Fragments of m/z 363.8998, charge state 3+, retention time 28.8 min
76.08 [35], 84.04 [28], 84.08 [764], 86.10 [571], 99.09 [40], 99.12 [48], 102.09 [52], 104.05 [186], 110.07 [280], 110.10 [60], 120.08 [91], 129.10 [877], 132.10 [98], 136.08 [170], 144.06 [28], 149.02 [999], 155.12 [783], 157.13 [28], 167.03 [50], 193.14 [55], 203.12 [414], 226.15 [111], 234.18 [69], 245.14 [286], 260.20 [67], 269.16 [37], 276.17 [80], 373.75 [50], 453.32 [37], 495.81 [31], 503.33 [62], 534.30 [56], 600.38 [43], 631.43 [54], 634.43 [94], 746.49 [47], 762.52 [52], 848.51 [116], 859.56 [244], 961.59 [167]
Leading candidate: VMPKKVFKI
Confidence: 0.99
Other contenders: none
Chemical formula: C53H92N12O10S
Error: -0.4 ppm
Explained intensity: 37%
Cleavages seen: 6 of 8
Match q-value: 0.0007
Protein's organism: Homo sapiens
Precursor neutral mass: 1088.678 Da
What each peak is: 84.08 = K-NH3 immonium; 86.10 = L/I immonium; 104.05 = M immonium; 120.08 = F immonium; 132.10 = y1; 203.12 = a2; 260.20 = y2; 453.32 = int PKKV; 495.81 = y8 2+; 503.33 = int KKVF; 600.38 = int PKKVF; 634.43 = y5; 762.52 = y6; 859.56 = y7

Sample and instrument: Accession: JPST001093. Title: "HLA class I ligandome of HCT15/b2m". Sample organism: Homo sapiens. HLA class I complexes immunoprecipitated from cells with W6/32 antibody; bound peptides eluted and analysed by LC-MS/MS on a Q Exactive. The spectra come from peptides that were not subjected to protease digestion. Instrument: Q Exactive.